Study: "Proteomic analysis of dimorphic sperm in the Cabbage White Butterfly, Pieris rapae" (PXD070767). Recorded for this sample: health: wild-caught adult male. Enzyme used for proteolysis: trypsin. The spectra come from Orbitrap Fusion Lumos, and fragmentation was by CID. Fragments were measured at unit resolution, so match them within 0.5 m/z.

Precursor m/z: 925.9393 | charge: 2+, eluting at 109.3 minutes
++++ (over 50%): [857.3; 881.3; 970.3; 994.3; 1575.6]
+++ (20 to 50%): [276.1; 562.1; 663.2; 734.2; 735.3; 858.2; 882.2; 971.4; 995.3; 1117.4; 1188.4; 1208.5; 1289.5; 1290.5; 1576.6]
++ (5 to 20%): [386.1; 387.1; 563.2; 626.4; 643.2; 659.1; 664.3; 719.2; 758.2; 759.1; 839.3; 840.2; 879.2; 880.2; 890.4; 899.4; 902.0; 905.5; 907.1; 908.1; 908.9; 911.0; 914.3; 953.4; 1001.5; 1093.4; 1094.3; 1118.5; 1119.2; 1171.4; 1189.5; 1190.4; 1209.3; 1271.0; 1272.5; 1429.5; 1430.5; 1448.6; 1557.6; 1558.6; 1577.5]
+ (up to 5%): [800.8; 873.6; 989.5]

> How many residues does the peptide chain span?
It contains 17 residues.

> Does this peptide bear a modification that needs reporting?
Yes, as follows: carbamidomethylation on C3 and carbamidomethylation on C17.

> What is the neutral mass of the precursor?
(m/z − 1.00728) × 2 = 1849.864 Da.

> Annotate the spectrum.
276.1 y2, 386.1 y3-18, 387.1 y3-17, 562.1 y5, 563.2 y5+i, 643.2 b6, 663.2 y6, 664.3 y6+i, 734.2 y7, 735.3 y7+i, 758.2 b7, 759.1 b7+i, 839.3 b8-18, 840.2 b8-17, 857.3 b8, 858.2 b8+i, 881.3 y8, 882.2 y8+i, 953.4 b9-17, 970.3 b9, 971.4 b9+i, 994.3 y9, 995.3 y9+i, 1093.4 y10, 1094.3 y10+i, 1117.4 b10, 1118.5 b10+i, 1171.4 b11-17, 1188.4 b11, 1189.5 b11+i, 1208.5 y11, 1209.3 y11+i, 1272.5 b12-17, 1289.5 b12, 1290.5 b12+i, 1429.5 b14-18, 1430.5 b14-17, 1557.6 b15-18, 1575.6 b15, 1576.6 b15+i

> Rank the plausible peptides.
ALC(+57.02)NALDVLFATSAQPC(+57.02)
Reliability: 99%

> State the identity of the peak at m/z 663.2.
For m/z 663.2, the assignment is y6: the last 6 residues (TSAQPC), charge 1+.

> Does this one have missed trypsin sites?
No missed cleavages.